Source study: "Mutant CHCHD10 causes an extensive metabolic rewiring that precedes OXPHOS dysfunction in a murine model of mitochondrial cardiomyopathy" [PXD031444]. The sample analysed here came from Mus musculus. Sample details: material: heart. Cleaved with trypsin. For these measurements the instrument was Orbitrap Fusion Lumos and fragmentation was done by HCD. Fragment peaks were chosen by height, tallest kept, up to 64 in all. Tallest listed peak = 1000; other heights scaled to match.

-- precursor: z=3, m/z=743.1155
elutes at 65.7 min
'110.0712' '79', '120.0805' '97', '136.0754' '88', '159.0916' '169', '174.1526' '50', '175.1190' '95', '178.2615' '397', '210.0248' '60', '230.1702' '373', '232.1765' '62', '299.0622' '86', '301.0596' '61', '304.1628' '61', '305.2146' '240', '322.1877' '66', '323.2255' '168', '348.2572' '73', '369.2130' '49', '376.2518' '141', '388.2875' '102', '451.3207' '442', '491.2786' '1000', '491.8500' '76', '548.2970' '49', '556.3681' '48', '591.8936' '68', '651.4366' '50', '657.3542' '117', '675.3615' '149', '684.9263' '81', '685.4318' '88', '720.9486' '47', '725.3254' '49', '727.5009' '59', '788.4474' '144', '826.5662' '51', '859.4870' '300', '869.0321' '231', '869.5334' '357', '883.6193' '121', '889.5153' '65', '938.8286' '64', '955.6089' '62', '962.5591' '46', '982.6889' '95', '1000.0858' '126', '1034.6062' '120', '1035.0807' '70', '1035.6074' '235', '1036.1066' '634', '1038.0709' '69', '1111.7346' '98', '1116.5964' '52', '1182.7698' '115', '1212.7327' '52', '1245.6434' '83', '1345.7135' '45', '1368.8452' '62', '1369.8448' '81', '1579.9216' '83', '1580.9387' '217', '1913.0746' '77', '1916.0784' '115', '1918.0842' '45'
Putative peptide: [TMTpro]-ADPSLAWAEVK[TMTpro]K[TMTpro]
ID confidence: firm, 99%
Modifications: a TMTpro tag on the N-terminus, a TMTpro tag on K11 and a TMTpro tag on K12
Elemental formula: C84[13C]21H170N18[15N]6O27
Monoisotopic mass: 2226.3194 Da
Bond coverage: 10 of 11
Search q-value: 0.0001
Taxon: Mus musculus
Observed mass: 2226.325 Da
Stretches of unproven order: P3-S4
Ion assignments: 159.0916 = immonium W, 305.2146 = whole tag, 348.2572 = a1, 369.2130 = internal PSLA, 376.2518 = b1, 451.3207 = y1, 491.2786 = b2, 491.8500 = y3++, 556.3681 = y4++, 591.8936 = y5++, 657.3542 = b4-H2O, 675.3615 = b4, 684.9263 = y6++, 685.4318 = y6++ iso1, 788.4474 = b5, 859.4870 = b6, 869.0321 = y10++, 869.5334 = y10++ iso1, 883.6193 = y2, 982.6889 = y3, 1111.7346 = y4, 1116.5964 = b8, 1182.7698 = y5, 1245.6434 = b9, 1368.8452 = y6, 1369.8448 = y6 iso1